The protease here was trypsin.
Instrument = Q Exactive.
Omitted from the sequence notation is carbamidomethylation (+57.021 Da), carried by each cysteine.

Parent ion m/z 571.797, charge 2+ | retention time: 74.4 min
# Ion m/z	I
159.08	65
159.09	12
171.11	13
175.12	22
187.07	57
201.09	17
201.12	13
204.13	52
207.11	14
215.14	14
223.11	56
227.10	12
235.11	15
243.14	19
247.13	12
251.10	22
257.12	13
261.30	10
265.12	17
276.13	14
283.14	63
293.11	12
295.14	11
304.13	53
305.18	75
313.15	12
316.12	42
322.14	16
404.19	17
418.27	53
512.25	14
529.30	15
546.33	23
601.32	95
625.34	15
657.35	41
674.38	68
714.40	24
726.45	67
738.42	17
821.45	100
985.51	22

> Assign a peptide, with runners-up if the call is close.
ASYFQQLTGK, confident, 99%

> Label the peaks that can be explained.
159.08 b2 | 204.13 y2 | 215.14 int. LT | 223.11 int. SY-CO | 251.10 int. SY | 257.12 int. QQ | 276.13 int. FQ | 304.13 b3-H2O | 305.18 y3 | 322.14 b3 | 404.19 int. FQQ | 418.27 y4 | 529.30 y5-NH3 | 546.33 y5 | 657.35 y6-NH3 | 674.38 y6 | 821.45 y7

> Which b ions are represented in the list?
b2 and b3.